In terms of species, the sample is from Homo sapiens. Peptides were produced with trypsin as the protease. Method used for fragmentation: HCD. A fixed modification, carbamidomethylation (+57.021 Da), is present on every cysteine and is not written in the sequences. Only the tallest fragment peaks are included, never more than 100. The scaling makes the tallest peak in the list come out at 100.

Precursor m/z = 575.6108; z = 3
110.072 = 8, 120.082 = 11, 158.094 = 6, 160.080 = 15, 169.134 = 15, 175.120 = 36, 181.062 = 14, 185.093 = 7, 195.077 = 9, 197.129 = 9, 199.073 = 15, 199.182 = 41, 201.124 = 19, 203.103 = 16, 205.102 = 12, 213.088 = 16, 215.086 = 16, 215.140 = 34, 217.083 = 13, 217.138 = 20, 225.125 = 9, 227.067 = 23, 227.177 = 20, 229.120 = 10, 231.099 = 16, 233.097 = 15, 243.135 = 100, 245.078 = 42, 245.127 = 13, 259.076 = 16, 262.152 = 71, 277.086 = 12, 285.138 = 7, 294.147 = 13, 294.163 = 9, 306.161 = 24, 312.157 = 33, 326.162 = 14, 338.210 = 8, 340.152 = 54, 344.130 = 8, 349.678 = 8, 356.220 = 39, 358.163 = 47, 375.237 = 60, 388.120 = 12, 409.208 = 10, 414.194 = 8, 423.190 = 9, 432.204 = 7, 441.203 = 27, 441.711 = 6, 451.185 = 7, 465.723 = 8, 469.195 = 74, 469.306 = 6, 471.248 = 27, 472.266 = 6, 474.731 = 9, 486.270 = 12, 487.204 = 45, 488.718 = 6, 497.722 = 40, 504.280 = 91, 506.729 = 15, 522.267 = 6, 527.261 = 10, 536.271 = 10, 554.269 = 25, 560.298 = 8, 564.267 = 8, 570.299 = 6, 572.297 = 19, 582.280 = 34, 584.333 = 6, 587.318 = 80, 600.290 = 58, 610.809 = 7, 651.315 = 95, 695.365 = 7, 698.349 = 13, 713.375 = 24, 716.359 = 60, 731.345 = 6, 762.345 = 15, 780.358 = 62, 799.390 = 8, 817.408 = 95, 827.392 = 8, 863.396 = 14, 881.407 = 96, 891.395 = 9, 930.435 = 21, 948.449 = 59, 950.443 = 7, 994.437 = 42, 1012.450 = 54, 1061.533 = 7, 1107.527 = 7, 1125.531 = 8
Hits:
1) EDLELIMTEM[+15.9949]EISR [confident]
Modifications: oxidation on M10 | Calculated mass: 1723.8008 Da | Precursor error: +5.6 ppm | Matched intensity: 83% | Backbone bonds with an ion: 12 of 13 | From protein: Huntingtin-interacting protein K (HYPK, Q9NX55) | Location: 85-98 | Taxon: Homo sapiens | Precursor neutral mass: 1723.811 Da
Assigned peaks:
158.09,y1-17
175.12,y1
199.18,internal LI-28
201.12,internal IS
203.10,internal TE-28
205.10,internal MT-28
213.09,internal TE-18
215.09,internal MT-18
215.14,internal LE-28
217.08,a2
225.13,internal LE-18
227.07,b2-18
227.18,internal LI
229.12,internal DL
231.10,internal TE
233.10,internal MT
243.14,internal LE
245.08,b2
245.13,y2-17
259.08,internal EM[+15.9949]-18
262.15,y2
277.09,internal EM[+15.9949]
294.16,y5-64(2+)
326.16,y5(2+)
338.21,internal LEL-18
340.15,b3-18
356.22,internal LEL
358.16,b3
375.24,y3
409.21,y7-64(2+)
432.20,y7-18(2+)
441.20,y7(2+)
469.20,b4-18
469.31,internal LELI
471.25,internal DLEL
474.73,y8-64(2+)
486.27,y4-18
487.20,b4
497.72,y8-18(2+)
504.28,y4
506.73,y8(2+)
554.27,y9-18(2+)
572.30,a5
582.28,b5-18
587.32,y5-64
600.29,b5
610.81,y10-18(2+)
651.32,y5
695.37,b6-18
713.38,b6
716.36,y6-64
762.35,y6-18
780.36,y6
817.41,y7-64
863.40,y7-18
881.41,y7
948.45,y8-64
994.44,y8-18
1012.45,y8
1061.53,y9-64
1107.53,y9-18
1125.53,y9